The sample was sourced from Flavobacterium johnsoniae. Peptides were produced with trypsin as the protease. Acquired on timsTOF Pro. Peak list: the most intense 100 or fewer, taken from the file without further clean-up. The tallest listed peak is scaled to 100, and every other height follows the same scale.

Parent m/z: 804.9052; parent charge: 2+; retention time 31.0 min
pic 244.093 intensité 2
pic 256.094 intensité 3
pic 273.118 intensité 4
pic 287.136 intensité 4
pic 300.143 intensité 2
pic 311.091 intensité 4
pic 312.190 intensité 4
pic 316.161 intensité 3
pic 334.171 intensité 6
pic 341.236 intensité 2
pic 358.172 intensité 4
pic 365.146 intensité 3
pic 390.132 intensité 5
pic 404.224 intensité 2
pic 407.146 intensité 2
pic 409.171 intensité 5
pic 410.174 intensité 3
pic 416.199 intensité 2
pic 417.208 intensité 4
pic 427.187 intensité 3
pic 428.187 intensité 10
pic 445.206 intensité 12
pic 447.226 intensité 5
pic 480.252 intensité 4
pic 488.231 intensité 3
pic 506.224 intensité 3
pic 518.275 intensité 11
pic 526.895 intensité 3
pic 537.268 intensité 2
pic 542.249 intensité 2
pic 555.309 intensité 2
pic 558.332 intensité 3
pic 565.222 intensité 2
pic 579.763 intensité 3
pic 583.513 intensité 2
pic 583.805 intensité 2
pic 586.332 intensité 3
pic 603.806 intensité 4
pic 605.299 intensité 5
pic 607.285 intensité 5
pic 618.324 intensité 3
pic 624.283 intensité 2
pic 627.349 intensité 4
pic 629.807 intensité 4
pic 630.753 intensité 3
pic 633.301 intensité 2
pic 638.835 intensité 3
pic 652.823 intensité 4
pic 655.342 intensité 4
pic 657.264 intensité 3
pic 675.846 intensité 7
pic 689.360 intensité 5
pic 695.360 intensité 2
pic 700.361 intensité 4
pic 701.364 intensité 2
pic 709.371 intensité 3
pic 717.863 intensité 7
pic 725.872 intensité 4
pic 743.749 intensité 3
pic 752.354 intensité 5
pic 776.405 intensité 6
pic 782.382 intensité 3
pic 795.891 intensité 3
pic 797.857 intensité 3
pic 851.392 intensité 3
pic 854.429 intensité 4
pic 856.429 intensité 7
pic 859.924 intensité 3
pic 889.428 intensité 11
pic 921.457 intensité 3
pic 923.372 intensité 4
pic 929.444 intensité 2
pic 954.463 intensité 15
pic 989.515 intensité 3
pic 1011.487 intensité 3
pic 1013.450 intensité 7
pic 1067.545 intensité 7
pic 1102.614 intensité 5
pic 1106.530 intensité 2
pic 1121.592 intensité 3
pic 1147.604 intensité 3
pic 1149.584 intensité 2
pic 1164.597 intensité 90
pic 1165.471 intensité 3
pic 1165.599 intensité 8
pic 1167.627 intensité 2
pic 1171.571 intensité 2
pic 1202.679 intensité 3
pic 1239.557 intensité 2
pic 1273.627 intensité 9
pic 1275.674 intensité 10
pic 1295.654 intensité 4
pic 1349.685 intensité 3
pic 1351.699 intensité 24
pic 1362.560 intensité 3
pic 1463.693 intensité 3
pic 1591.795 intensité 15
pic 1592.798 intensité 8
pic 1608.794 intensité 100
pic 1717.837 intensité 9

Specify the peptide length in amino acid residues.
Length: 15 residues.

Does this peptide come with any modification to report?
None.

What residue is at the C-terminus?
Lysine [K].

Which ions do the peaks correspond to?
518.28 y(4), 605.30 y(5) +S, 954.46 y(8) +TTF, 1067.55 y(9) +I, 1164.60 y(10) +P, 1349.69 y(12) +GQ, 725.87 y(13)^2 +T, 445.21 b(5), 542.25 b(6) +P, 655.34 b(7) +I, 427.19 b(5)-18, 417.21 a(5), 627.35 a(7), 795.89 prec-18^2, 1608.79 prec, 287.14 internal-TGQ, 312.19 internal-PIT, 358.17 internal-ATGQ, 1165.60 y(10) 13C

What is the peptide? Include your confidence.
SATGQPITTFSSHFK - almost certain